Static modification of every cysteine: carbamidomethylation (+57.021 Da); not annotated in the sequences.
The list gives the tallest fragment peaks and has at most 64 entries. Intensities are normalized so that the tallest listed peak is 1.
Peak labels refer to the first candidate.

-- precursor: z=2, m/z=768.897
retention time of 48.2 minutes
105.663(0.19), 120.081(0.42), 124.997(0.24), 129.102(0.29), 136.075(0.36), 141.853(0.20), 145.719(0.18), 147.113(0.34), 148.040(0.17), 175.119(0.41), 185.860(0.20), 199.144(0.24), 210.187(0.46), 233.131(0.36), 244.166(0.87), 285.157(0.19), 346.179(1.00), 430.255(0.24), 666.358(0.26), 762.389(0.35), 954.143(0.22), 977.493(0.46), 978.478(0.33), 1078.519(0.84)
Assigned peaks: 175.119: y1; 199.144: b2; 346.179: b3; 762.389: y7; 1078.519: y10
Best candidate: VVM(ox)ITSQGGSVTWR
Confidence: good, 90%
Calculated monoisotopic mass: 1535.7766 Da | Cleavages seen: 5 of 13 | Protein: Short-chain dehydrogenase (PTTT1_LOCUS43901, A0A8J9SCX4) | Organism: Phaeodactylum tricornutum | Observed mass: 1535.779 Da | Order not shown by the fragments: T5-Q7, G8-W13

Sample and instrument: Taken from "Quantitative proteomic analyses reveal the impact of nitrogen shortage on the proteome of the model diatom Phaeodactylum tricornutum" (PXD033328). Biological source: Phaeodactylum tricornutum. Conditions of this sample: strain: Pt1 CCMP2561; material: cells; time: 7 days. Digested with trypsin. The instrument in this experiment was Q Exactive HF; ions were fragmented by HCD.